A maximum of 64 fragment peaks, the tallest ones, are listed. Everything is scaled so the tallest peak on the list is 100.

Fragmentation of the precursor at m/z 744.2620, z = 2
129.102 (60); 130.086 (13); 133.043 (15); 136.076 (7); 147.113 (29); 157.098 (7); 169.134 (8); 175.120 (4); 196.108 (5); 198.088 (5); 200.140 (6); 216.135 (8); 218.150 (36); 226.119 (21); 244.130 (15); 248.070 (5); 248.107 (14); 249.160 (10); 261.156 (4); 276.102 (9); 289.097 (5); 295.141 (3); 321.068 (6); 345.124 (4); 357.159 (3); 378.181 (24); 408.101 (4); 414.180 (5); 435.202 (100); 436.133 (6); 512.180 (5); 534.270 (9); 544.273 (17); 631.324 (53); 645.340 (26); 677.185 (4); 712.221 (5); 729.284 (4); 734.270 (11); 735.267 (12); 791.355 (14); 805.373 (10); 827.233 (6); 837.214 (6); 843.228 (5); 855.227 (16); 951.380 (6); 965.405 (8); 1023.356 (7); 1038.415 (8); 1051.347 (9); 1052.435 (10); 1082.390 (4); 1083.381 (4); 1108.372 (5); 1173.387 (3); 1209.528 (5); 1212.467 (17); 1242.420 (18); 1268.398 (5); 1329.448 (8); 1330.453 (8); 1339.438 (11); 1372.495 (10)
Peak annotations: y4+ at 435.202, y1-H2O+ at 129.102, y6+ at 631.324, y2+ at 218.150, y1+ at 147.113, y3+ at 378.181, imm C(cam) at 133.043, y7+ at 791.355, y1-NH3+ at 130.086, y5+ at 534.270, y9+ at 1038.415, y2-H2O+ at 200.140, y8+ at 951.380, C(cam)PVG internal at 414.180, GC(cam)A internal at 289.097, C(cam)C(cam)S internal at 408.101, C(cam)PV internal at 357.159
Candidates, best first:
- (ac)-SC(cam)C(cam)SC(cam)C(cam)PVGC(cam)AK (confidence 99%)
Elemental formula: C54H90N18O21S5
Calculated monoisotopic mass: 1486.5131 Da
Explained intensity: 49%
Measured neutral mass: 1486.509 Da

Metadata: Origin (species): Homo sapiens. The sample: clinical group: histologically normal; time: fetal; material: liver; extract: basic reversed-phase peptide fractionation; method: basic reversed-phase fractionation, LTQ Orbitrap Elite; fraction: 11. Cleavage enzyme: trypsin. The fragmentation method was HCD.